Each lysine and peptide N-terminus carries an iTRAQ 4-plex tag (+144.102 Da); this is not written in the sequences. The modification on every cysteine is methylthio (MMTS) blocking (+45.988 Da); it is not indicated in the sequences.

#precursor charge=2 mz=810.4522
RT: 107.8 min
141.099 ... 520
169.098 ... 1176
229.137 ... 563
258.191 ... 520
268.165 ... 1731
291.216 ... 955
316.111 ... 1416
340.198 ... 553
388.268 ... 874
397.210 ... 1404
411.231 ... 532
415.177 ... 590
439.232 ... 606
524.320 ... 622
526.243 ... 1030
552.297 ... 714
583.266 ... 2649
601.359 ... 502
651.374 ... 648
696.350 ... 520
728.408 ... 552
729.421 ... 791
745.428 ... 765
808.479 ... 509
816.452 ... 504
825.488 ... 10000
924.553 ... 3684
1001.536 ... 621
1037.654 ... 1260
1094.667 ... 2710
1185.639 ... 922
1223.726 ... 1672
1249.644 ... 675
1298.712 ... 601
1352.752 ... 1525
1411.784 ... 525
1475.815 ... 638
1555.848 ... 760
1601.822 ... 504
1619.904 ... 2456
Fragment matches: 291.216 y1, 388.268 y2, 1249.644 y9, 258.191 b1, 601.359 b4, 729.421 b5, 1001.536 y7-H2O, 825.488 b6-NH3, 1619.904 prec
Match: LLTEQLNEFPK [almost certain]
Modified residues: only the fixed ones
Species: Acidithiobacillus ferrooxidans
Precursor neutral mass: 1618.890 Da

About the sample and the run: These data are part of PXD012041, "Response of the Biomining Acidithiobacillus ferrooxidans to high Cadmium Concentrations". Organism(s): Acidithiobacillus ferrooxidans ATCC 53993. Digested with trypsin. Data were collected on TripleTOF 5600.